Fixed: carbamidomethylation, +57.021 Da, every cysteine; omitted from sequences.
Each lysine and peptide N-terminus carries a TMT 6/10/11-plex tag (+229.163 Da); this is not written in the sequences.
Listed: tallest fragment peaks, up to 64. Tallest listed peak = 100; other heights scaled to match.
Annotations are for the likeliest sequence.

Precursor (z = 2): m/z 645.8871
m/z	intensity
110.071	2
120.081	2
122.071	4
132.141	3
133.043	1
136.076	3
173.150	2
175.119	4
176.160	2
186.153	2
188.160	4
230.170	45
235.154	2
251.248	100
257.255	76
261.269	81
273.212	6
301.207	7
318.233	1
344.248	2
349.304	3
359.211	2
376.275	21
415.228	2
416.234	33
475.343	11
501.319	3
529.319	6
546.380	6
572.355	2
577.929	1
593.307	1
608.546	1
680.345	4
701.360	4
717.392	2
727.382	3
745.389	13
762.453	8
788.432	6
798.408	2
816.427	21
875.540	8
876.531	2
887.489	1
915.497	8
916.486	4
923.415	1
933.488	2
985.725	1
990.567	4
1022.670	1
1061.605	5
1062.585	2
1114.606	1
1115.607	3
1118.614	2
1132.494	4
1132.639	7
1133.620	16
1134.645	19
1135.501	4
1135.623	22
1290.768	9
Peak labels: [(376.275, "y1 +K"), (475.343, "y2 +V"), (546.380, "y3 +A"), (762.453, "y5 +DT"), (875.540, "y6 +I"), (990.567, "y7 +D"), (301.207, "b1 +A"), (416.234, "b2 +D"), (529.319, "b3 +I"), (745.389, "b5 +DT"), (816.427, "b6 +A"), (915.497, "b7 +V"), (727.382, "b5-H2O"), (273.212, "a1"), (501.319, "a3"), (788.432, "a6"), (1290.768, "prec"), (230.170, "tag ion")]
First choice: ADIDTAVK (very strong, 99%)
Modifications: only the fixed ones; Chemical formula: C51[13C]8H101N11[15N]2O18; Calculated monoisotopic mass: 1289.7597 Da; Bond coverage: 6 of 7; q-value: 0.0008; Observed mass: 1289.760 Da; Stretches of unproven order: D4-T5

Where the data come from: The sample originates from Mytilus galloprovincialis. Sample details: run type: fraction series; material: gills; mixed conditions: control, solvent control (acetone) and TDCPP 10 µg/L at 7 and 28 days; extract: high pH reversed-phase peptide fraction; fraction: fraction 3. Protein cleavage by trypsin. Data acquired on LTQ Orbitrap Elite.